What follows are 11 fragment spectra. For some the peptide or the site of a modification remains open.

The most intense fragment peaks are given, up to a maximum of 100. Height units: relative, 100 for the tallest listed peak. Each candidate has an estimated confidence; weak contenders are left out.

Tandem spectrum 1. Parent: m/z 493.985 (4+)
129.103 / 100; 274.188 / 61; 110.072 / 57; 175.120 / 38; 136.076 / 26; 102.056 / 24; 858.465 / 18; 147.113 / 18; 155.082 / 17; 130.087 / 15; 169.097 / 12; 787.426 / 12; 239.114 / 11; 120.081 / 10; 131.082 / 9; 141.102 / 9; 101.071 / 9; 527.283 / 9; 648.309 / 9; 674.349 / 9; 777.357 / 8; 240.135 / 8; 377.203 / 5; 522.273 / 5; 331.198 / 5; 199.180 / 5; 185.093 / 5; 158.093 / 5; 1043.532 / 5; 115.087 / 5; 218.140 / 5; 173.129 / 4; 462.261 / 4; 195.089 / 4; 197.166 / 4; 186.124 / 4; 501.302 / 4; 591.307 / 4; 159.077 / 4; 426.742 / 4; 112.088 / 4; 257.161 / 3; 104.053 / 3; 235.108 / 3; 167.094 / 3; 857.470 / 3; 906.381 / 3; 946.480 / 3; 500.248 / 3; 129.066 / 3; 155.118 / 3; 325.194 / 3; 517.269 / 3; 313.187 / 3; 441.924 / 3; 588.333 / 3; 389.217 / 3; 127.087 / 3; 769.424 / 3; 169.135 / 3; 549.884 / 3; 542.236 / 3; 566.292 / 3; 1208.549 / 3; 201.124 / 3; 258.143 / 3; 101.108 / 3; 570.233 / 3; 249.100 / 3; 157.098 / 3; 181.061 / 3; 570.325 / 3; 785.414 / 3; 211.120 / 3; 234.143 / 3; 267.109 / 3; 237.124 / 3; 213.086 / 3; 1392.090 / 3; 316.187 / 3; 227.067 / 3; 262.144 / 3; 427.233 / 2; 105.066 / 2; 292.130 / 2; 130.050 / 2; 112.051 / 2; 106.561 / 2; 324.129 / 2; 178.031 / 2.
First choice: KLTHETYGHEEMQDVR (90%)
Labelled peaks: y1 (175.12), y2 (274.19), y3 (389.22), y4 (517.27), y5 (648.31), y6 (777.36), y7 (906.38), y1-NH3 (158.09), y2-NH3 (257.16), y4-NH3 (500.25), y9-NH3^2+ (542.24), a1 (101.11), GHE internal (324.13), immonium Q (101.07), immonium E (102.06), immonium M (104.05), immonium H (110.07), immonium R-NH3 (112.09), immonium Y (136.08)

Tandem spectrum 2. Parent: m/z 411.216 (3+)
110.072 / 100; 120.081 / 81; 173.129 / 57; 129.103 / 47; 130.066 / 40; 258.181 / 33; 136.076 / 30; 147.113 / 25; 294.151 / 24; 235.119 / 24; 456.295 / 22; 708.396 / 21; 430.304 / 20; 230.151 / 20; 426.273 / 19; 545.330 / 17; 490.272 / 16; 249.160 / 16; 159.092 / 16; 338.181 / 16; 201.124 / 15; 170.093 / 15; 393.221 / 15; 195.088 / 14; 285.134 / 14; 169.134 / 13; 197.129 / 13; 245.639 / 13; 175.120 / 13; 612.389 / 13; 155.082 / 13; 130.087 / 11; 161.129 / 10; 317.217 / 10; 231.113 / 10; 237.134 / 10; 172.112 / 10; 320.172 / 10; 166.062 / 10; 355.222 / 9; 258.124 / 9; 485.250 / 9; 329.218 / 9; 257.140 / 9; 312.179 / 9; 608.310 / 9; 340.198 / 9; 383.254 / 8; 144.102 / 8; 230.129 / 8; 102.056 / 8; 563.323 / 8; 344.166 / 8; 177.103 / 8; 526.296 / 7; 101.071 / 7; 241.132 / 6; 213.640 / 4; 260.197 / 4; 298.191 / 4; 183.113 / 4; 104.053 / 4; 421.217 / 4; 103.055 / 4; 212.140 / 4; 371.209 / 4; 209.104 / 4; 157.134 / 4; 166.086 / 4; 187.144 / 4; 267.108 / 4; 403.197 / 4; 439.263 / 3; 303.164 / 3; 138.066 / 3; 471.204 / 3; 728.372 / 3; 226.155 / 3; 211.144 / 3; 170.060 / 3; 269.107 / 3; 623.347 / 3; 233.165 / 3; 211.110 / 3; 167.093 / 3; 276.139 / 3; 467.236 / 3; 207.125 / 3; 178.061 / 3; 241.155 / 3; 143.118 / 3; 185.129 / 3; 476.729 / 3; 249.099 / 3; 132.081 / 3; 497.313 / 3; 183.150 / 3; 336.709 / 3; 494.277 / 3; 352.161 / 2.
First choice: TVHFWAPVM(+15.99)K (99%)
Labelled peaks: y1 (147.11), y2 (294.15), y3 (393.22), y4 (490.27), y4^2+ (245.64), b2 (201.12), b3 (338.18), b4 (485.25), y1-H2O (129.10), y1-NH3 (130.09), y2-CH4SO (230.15), y2-H2O (276.14), y3-CH4SO (329.22), y4-CH4SO (426.27), y4-CH4SO^2+ (213.64), y5-CH4SO (497.31), b2-H2O (183.11), b3-H2O (320.17), b4-H2O (467.24), a2 (173.13), PVM(+15.99) internal (344.17), immonium M (104.05), immonium H (110.07), immonium F (120.08), immonium W (159.09)

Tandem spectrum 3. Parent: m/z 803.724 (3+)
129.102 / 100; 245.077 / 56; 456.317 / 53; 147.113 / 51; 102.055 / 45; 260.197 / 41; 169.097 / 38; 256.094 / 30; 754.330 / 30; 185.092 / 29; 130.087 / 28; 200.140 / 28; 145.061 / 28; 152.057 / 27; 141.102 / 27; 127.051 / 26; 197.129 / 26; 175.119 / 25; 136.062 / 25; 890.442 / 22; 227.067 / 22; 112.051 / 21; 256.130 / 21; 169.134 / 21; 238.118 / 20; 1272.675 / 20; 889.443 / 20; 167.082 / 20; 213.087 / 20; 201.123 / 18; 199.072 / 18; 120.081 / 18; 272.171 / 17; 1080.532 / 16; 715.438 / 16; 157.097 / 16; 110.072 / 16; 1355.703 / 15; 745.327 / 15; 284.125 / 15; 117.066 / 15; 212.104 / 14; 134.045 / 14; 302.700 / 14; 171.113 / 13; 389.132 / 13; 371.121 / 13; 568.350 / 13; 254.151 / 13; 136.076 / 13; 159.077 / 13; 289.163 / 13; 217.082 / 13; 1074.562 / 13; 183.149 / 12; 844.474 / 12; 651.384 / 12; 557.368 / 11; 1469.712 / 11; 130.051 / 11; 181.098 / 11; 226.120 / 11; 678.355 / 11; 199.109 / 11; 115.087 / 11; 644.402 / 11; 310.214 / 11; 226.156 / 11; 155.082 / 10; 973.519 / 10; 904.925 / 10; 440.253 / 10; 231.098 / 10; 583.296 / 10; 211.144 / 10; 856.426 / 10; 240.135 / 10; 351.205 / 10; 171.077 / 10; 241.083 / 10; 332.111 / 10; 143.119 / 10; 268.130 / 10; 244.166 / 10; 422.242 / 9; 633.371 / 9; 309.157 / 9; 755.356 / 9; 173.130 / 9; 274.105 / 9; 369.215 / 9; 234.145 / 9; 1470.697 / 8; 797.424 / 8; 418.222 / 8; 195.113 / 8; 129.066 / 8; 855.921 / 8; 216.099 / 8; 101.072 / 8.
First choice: GSEDPASLAKT(+79.97)PTTEEASTPVLK (85%)
Labelled peaks: y1 (147.11), y2 (260.20), y4 (456.32), y5 (557.37), y6 (644.40), y7 (715.44), y8 (844.47), y9 (973.52), y10 (1074.56), y12 (1272.68), b2 (145.06), b3 (274.11), b4 (389.13), y1-H2O (129.10), y1-NH3 (130.09), y13-H3PO4 (1355.70), y13-H3PO4^2+ (678.36), b2-H2O (127.05), b3-H2O (256.09), b4-H2O (371.12), a2 (117.07), PAS-H2O internal (238.12), PAS internal (256.13), DPA internal (284.13), PVL internal (310.21), SED internal (332.11), PASL internal (369.22), PASLA internal (440.25), PASLAK internal (568.35), immonium E (102.06)

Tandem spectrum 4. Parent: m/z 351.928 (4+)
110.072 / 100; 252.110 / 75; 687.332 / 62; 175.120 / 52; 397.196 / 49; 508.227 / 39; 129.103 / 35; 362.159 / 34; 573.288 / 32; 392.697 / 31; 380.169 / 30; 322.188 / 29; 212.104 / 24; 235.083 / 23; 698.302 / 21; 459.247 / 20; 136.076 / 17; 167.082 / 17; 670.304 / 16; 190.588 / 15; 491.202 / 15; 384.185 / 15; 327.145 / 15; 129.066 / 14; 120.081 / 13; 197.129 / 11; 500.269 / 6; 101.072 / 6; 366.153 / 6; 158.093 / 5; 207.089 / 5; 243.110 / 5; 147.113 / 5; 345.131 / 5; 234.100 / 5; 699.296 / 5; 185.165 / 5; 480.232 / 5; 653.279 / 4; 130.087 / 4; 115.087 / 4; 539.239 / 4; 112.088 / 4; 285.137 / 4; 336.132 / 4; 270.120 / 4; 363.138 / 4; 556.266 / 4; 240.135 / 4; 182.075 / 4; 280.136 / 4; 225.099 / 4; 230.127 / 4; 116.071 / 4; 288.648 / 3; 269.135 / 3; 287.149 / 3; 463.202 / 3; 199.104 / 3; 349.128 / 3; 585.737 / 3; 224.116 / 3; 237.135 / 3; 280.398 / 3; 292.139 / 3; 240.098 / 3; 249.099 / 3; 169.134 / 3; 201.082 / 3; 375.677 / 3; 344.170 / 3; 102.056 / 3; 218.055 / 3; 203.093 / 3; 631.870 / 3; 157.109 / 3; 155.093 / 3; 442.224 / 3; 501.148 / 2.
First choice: HNQQIPNNHFR (99%)
Labelled peaks: y1 (175.12), y2 (322.19), y3 (459.25), y3^2+ (230.13), y4 (573.29), y4^2+ (287.15), y5 (687.33), y5^2+ (344.17), y6^2+ (392.70), b2 (252.11), b3 (380.17), b3^2+ (190.59), b4 (508.23), y1-H2O (157.11), y1-NH3 (158.09), y3-NH3 (442.22), y4-NH3 (556.27), y5-NH3 (670.30), y6-NH3^2+ (384.19), b2-H2O (234.10), b2-NH3 (235.08), b3-H2O (362.16), b3-NH3 (363.14), b3-NH3^2+ (182.08), b4-NH3 (491.20), a2 (224.12), a4 (480.23), PN internal (212.10), NQ internal (243.11), HF internal (285.14), NNH internal (366.15), PNNH internal (463.20), immonium Q (101.07), immonium H (110.07), immonium R-NH3 (112.09), immonium F (120.08)

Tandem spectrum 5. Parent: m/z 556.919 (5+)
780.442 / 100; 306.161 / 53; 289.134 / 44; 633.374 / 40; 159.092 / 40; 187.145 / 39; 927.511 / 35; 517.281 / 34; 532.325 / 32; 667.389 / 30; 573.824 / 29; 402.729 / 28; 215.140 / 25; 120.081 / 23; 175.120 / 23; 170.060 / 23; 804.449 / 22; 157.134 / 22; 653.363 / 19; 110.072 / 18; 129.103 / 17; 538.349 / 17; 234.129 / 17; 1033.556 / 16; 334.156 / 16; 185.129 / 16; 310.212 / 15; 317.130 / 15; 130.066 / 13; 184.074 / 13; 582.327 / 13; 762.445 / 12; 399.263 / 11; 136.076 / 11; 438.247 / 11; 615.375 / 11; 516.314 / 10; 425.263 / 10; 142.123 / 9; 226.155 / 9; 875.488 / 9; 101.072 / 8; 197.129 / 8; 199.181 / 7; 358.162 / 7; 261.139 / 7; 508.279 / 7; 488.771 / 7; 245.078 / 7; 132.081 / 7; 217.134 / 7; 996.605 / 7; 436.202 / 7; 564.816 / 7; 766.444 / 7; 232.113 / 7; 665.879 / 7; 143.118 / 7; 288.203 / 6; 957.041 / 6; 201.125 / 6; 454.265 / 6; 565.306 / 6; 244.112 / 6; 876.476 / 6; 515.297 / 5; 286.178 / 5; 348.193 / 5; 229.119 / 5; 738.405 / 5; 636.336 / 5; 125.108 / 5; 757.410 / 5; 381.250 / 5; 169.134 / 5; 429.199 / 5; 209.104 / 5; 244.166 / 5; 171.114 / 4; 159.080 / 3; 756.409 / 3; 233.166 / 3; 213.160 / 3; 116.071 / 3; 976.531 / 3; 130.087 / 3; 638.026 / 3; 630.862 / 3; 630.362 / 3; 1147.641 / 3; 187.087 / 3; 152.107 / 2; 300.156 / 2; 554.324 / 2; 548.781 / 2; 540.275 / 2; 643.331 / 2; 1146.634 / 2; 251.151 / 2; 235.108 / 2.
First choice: LTIAIDELPKDLQALLGTAHELHIR (99%)
Labelled peaks: y1 (175.12), y2 (288.20), y3 (425.26), y4 (538.35), y5 (667.39), y6 (804.45), y6^2+ (402.73), y7 (875.49), y7^2+ (438.25), y8 (976.53), y8^2+ (488.77), y9 (1033.56), y9^2+ (517.28), y10 (1146.63), y10^2+ (573.82), y11^2+ (630.36), y12^2+ (665.88), y17^3+ (638.03), b2 (215.14), b4 (399.26), b7 (756.41), y9-H2O^2+ (508.28), y10-H2O^2+ (564.82), y10-NH3^2+ (565.31), b2-H2O (197.13), b3-H2O (310.21), b4-H2O (381.25), b7-H2O (738.41), b12-NH3^2+ (653.36), a2 (187.15), TIA internal (286.18), AID internal (300.16), IDE internal (358.16), AIDE internal (429.20), LPKD internal (454.27), PKDLQ internal (582.33), immonium Q (101.07), immonium H (110.07), y11^2+ iso1 (630.86), y10 iso1 (1147.64)

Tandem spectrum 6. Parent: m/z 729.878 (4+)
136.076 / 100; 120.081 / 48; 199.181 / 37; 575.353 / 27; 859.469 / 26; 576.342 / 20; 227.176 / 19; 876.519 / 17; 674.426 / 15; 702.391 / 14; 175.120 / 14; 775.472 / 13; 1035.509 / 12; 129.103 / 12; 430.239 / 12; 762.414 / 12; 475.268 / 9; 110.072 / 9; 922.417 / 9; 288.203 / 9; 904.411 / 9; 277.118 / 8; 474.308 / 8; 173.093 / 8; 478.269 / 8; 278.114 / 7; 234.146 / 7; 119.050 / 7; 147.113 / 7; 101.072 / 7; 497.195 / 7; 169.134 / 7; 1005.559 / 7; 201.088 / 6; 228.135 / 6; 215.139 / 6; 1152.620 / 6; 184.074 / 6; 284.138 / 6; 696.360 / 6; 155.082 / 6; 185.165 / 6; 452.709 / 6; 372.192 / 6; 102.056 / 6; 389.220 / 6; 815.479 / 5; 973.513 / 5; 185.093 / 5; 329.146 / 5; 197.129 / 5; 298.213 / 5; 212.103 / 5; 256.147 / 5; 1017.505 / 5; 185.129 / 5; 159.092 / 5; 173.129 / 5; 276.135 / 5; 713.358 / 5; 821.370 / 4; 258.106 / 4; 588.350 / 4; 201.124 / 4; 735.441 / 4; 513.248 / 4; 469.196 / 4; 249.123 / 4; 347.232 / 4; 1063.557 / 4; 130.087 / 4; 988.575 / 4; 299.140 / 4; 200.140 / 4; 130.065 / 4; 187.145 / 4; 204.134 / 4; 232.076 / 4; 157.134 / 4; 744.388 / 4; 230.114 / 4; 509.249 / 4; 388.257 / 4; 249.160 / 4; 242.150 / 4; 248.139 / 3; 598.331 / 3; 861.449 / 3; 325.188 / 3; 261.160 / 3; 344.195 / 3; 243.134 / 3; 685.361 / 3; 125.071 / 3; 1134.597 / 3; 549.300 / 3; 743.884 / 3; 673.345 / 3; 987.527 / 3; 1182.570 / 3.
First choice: IIAEQAQELVHASNLYYNPWTGALSK (90%)
Labelled peaks: y1 (147.11), y2 (234.15), y3 (347.23), y6 (576.34), y7 (762.41), y8 (859.47), y8^2+ (430.24), y9 (973.51), b2 (227.18), b3 (298.21), y1-H2O (129.10), y1-NH3 (130.09), y4-NH3^2+ (201.12), b14-H2O^2+ (743.88), a2 (199.18), TGA-H2O internal (212.10), TGA internal (230.11), GAL internal (242.15), AEQ internal (329.15), PWTGA internal (513.25), immonium Q (101.07), immonium E (102.06), immonium H (110.07), immonium Y (136.08), immonium W (159.09), b14-H2O^2+ iso1 (744.39)

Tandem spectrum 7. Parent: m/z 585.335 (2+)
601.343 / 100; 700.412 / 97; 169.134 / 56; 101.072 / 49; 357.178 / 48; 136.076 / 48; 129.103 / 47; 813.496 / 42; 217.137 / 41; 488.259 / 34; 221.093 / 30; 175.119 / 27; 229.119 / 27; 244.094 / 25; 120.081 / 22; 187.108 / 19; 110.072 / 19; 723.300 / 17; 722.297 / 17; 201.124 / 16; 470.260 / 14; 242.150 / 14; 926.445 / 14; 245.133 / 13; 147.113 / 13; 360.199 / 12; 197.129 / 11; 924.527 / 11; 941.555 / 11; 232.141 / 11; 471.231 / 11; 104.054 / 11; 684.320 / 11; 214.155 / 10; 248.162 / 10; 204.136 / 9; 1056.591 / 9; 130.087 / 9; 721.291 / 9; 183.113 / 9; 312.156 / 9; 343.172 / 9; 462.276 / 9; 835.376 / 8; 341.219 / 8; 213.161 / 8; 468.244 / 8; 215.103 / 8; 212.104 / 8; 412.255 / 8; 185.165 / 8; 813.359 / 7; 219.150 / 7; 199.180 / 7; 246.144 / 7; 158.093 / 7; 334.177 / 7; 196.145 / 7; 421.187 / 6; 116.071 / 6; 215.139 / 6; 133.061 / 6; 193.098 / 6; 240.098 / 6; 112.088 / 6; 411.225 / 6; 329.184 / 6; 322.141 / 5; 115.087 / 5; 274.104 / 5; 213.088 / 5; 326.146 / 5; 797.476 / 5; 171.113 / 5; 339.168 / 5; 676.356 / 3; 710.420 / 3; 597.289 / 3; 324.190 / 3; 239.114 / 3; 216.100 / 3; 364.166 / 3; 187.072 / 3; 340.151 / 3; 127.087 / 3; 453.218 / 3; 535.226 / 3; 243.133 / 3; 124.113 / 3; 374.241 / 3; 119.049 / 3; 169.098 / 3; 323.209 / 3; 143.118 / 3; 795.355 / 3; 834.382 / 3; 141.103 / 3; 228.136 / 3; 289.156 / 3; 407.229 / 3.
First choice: LDQLVIQQGR (99%)
Labelled peaks: y1 (175.12), y2 (232.14), y3 (360.20), y4 (488.26), y5 (601.34), y6 (700.41), y7 (813.50), y8 (941.56), y9 (1056.59), b2 (229.12), b3 (357.18), b4 (470.26), y1-NH3 (158.09), y3-NH3 (343.17), y4-NH3 (471.23), y8-NH3 (924.53), b3-H2O (339.17), b3-NH3 (340.15), a2 (201.12), a3 (329.18), QLV internal (341.22), immonium Q (101.07), immonium R-NH3 (112.09)

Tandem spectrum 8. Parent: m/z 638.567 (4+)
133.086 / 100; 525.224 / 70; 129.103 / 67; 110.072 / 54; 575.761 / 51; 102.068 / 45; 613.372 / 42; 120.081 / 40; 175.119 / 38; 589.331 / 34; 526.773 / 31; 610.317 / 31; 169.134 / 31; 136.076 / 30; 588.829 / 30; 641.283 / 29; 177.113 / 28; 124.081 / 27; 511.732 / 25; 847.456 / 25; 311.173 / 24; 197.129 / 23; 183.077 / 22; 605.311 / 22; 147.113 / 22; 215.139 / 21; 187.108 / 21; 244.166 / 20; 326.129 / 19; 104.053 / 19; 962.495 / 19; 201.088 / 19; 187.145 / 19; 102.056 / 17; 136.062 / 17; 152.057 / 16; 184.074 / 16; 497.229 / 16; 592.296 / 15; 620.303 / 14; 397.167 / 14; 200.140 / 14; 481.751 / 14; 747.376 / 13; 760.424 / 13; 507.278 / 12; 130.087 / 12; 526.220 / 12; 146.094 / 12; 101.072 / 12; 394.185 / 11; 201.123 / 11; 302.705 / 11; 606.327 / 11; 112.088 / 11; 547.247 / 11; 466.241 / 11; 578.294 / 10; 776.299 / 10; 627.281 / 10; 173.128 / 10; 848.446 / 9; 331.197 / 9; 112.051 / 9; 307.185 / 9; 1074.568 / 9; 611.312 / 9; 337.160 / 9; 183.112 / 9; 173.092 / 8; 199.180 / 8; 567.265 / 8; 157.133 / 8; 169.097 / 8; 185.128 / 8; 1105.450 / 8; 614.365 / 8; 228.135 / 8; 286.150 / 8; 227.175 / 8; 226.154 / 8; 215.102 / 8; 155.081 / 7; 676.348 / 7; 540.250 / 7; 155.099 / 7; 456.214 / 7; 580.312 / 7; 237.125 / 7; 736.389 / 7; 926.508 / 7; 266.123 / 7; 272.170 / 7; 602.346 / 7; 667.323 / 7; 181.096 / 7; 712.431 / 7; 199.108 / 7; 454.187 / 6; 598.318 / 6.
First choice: RRQSS(+79.97)AAGQAGMPVNLSGTGLTSPK (55%); alternatively RRQS(+79.97)SAAGQAGMPVNLSGTGLTSPK (40%)
Positional isomers that this scan does not fully resolve.
Labelled peaks (first sequence): y1 (147.11), y2 (244.17), y3 (331.20), y6 (602.35), y8 (760.42), y9 (847.46), y11 (1074.57), b9^2+ (511.73), b10^2+ (547.25), b11^2+ (575.76), b12^2+ (641.28), y1-H2O (129.10), y1-NH3 (130.09), y2-H2O (226.15), b11-H3PO4^2+ (526.77), b12-H3PO4^2+ (592.30), b15-H3PO4^2+ (747.38), immonium Q (101.07), immonium M (104.05), immonium R-NH3 (112.09)

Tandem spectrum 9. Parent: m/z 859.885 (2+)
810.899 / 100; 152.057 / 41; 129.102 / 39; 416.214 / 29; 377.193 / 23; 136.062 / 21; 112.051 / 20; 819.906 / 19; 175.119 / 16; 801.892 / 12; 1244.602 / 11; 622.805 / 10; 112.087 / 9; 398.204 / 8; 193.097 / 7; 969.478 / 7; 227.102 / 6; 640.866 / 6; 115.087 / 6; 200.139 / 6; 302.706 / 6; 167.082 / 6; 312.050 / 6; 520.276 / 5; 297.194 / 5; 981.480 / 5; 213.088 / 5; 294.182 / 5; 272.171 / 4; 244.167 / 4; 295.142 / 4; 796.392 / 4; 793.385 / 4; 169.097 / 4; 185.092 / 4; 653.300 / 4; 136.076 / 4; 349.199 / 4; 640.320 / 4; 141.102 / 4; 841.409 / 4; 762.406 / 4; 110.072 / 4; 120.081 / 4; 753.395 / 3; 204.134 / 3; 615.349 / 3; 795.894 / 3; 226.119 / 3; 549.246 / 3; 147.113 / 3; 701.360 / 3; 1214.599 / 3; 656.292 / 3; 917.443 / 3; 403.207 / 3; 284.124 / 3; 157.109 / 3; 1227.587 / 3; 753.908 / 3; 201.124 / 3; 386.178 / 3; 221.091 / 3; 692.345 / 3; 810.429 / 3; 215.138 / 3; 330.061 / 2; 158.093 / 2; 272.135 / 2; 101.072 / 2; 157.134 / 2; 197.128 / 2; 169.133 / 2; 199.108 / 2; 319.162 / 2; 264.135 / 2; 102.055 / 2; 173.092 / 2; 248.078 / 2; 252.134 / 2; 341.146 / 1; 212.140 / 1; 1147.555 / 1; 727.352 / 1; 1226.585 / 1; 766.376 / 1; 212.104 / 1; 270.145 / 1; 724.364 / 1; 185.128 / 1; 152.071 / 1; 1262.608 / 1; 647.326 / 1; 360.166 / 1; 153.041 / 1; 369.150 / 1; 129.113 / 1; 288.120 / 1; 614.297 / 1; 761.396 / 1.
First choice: GYRPPS(+79.97)SQISYGGNR (95%); alternatively GYRPPSS(+79.97)QISYGGNR (5%)
Positional isomers that this scan does not fully resolve.
Labelled peaks (first sequence): y1 (175.12), y4 (403.21), y6 (653.30), y7 (766.38), y9 (981.48), b2 (221.09), b3 (377.19), y1-H2O (157.11), y1-NH3 (158.09), y2-NH3 (272.14), y4-NH3 (386.18), y5-NH3 (549.25), y11-H3PO4 (1147.56), y12-H3PO4 (1244.60), y12-H3PO4^2+ (622.81), b3-NH3 (360.17), b6-H3PO4 (640.32), b7-H3PO4 (727.35), a2 (193.10), a3 (349.20), prec-H3PO4^2+ (810.90), SQIS internal (416.21), immonium Q (101.07), immonium R-NH3 (112.09), immonium R (129.11), immonium Y (136.08)

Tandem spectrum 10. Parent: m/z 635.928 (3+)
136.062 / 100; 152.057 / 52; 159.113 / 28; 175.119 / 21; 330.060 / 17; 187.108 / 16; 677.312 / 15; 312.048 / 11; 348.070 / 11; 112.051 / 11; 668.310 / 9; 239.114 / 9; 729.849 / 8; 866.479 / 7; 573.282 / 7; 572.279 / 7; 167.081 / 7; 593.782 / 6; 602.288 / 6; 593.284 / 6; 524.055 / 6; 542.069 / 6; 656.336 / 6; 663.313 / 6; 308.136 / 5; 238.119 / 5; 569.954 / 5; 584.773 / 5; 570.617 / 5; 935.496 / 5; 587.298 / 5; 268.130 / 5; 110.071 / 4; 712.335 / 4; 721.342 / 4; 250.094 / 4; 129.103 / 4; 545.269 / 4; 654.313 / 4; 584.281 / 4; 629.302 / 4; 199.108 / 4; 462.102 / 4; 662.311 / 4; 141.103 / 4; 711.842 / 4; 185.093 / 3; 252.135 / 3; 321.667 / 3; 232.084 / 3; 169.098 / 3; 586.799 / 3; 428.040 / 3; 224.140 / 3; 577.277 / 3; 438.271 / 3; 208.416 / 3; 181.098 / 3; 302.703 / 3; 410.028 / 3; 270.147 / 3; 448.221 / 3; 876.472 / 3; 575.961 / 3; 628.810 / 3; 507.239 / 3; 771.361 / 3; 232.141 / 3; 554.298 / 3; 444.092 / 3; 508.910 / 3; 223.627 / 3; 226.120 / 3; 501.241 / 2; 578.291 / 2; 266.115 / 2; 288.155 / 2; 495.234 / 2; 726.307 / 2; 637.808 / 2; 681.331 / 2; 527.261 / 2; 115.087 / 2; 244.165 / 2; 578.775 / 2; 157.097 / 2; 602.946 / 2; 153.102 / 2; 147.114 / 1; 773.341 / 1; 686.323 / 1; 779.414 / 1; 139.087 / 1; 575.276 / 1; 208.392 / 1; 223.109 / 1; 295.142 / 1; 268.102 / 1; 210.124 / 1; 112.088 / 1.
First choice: S(+79.97)VT(+79.97)PSAPSSVTNGDRDR (35%); alternatively SVTPS(+79.97)APSS(+79.97)VTNGDRDR (15%); alternatively SVT(+79.97)PS(+79.97)APSSVTNGDRDR (10%); alternatively SVT(+79.97)PSAPSS(+79.97)VTNGDRDR (10%)
Positional isomers that this scan does not fully resolve.
Labelled peaks (first sequence): y1 (175.12), y3^2+ (223.63), y11^2+ (602.29), y12^2+ (637.81), y14^2+ (729.85), y9-H2O^2+ (501.24), y11-H2O^2+ (593.28), y11-NH3^2+ (593.78), y14-NH3^2+ (721.34), y15-H3PO4^2+ (771.36), b2-H3PO4 (169.10), immonium R-NH3 (112.09)

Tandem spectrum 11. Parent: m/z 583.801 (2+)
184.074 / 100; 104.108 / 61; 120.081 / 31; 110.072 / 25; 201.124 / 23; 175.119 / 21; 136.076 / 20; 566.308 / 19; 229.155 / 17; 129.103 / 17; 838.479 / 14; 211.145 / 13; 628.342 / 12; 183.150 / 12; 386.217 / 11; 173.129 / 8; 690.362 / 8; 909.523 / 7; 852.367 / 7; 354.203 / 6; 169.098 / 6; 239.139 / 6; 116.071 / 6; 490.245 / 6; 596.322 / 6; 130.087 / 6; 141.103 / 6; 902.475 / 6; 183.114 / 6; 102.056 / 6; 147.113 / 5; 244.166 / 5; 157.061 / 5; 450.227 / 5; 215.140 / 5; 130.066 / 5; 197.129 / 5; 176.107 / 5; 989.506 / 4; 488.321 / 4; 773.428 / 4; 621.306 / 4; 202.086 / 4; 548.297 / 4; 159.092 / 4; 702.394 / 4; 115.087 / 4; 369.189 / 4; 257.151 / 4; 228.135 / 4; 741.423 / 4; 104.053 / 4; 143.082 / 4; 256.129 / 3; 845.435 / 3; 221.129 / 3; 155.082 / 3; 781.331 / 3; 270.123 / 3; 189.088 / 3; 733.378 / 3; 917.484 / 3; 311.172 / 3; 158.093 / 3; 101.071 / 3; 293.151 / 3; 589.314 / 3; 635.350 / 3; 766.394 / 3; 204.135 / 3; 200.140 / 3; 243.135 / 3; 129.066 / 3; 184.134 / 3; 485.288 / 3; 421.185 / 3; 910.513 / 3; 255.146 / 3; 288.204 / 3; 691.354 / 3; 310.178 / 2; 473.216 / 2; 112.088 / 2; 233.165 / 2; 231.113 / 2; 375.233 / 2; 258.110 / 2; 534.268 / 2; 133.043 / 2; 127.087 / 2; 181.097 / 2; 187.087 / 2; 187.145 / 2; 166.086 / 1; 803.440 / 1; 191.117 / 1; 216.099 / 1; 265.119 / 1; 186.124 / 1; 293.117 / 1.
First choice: LSEAMM(+15.99)LSLR (75%); alternatively LSEAM(+15.99)MLSLR (10%)
Positional isomers that this scan does not fully resolve.
Labelled peaks (first sequence): y1 (175.12), y2 (288.20), y3 (375.23), y4 (488.32), y5 (635.35), y6 (766.39), b2 (201.12), y1-NH3 (158.09), y6-CH4SO (702.39), y8-CH4SO (902.48), y9-CH4SO (989.51), b2-H2O (183.11), a2 (173.13), immonium E (102.06), immonium M (104.05), immonium R-NH3 (112.09)

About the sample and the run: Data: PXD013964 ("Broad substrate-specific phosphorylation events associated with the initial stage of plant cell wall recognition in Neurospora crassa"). Sample origin: Neurospora crassa. Peptides were produced with trypsin as the protease. Instrument for these spectra: Q Exactive.